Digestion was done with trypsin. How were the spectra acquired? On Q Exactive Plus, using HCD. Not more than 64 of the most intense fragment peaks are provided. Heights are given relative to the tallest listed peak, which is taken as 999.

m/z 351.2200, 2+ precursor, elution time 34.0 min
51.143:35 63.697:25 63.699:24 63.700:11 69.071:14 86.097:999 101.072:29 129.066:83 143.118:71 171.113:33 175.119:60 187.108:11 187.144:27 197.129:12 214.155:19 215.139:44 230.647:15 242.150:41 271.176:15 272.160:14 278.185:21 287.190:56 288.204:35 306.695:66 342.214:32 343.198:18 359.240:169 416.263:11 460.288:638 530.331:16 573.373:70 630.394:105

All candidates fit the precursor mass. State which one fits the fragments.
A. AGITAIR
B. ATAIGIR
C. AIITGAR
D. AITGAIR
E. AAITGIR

(A)
The matched b and y ions number 11 for A, 3 for B, 2 for C, 6 for D and 3 for E.

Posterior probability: 0.99
Peaks accounted for: Imm-L/I (86.097) | a2 (101.072) | b2 (129.066) | internal GI-CO (143.118) | internal GI (171.113) | y1 (175.119) | internal IT-CO (187.144) | internal IT-H2O (197.129) | a3 (214.155) | internal IT (215.139) | y4(2+) (230.647) | b3 (242.150) | y2-NH3 (271.176) | internal GIT (272.160) | y5-H2O(2+) (278.185) | y5(2+) (287.190) | y2 (288.204) | y6-H2O(2+) (306.695) | precursor-H2O(2+) (342.214) | b4 (343.198) | y3 (359.240) | y4 (460.288) | y5 (573.373) | y6 (630.394)